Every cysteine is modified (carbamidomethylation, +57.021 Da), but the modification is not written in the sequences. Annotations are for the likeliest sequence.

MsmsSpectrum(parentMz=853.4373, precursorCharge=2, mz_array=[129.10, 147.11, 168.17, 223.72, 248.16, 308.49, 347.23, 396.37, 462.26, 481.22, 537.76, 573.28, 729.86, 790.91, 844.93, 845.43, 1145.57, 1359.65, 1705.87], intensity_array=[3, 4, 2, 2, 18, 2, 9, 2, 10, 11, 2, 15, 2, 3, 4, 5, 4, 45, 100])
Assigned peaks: {"147.11": "y1 +K", "248.16": "y2 +T", "347.23": "y3 +V", "462.26": "y4 +D", "481.22": "b8++", "537.76": "b9++ +I", "573.28": "b10++ +A", "1359.65": "b12 +VD", "729.86": "b13++ +V", "129.10": "y1-H2O", "844.93": "p-NH3++", "1705.87": "p", "845.43": "p-NH3++ 13C"}
Candidate peptides:
1. RGYTMSHQIAVDVTK: confident
Modifications: none; Calculated monoisotopic mass: 1704.8617 Da; Error: -1.0 ppm; Share of listed intensity explained: 94%; Backbone bonds with an ion: 7 of 14; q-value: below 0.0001; Organism: Nitrososphaera viennensis; Order not shown by the fragments: R1-Q8

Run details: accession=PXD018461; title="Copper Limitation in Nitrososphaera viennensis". Sample organism: Nitrososphaera viennensis EN76. Recorded for this sample: strain: EN76; material: cells; treatment: copper limitation (TETA chelator); time: 13 days; extract: TRIzol protein extract. Peptides were generated by digestion with trypsin. The mass spectrometer used for acquisition was Q Exactive Plus. These are deconvoluted peaks, so an ion of higher charge, the precursor included, can appear at its 1+ m/z.